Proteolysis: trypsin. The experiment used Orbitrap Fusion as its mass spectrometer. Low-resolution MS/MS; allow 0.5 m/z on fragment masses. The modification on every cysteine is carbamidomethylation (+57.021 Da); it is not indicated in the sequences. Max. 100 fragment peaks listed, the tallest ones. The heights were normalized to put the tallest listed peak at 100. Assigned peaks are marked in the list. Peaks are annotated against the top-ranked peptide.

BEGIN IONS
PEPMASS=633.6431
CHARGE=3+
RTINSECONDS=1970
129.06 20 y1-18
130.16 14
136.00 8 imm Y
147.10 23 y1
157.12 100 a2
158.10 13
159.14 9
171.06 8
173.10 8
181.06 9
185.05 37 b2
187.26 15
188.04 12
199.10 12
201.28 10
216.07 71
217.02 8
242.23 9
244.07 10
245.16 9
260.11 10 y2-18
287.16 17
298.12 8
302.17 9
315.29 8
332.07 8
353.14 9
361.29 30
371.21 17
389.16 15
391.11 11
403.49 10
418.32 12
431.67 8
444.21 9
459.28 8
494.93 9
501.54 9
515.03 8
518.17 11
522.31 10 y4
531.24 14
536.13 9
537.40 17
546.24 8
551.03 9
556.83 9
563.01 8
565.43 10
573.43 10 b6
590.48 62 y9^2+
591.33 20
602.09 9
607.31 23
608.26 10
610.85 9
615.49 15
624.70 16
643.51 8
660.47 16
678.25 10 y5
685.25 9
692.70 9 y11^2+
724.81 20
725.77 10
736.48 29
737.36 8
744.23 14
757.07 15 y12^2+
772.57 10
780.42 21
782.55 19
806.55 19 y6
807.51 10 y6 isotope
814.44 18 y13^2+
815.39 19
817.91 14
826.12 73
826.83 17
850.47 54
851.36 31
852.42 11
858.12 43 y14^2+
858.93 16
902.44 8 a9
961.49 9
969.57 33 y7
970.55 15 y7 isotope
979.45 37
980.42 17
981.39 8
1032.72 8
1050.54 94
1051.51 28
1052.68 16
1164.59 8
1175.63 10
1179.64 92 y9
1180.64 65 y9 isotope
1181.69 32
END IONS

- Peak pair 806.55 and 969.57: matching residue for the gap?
  The spacing of 163.02 matches tyrosine (Y), whose residue mass is 163.06.

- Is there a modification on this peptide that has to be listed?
  Yes: oxidation on M7.

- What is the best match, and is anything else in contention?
  AISDEGM[Oxidation]PIYQRPFMK, probability 99%

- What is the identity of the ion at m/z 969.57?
  Ion y7 is the peak at m/z 969.57: the last 7 residues (YQRPFMK), charge 1+.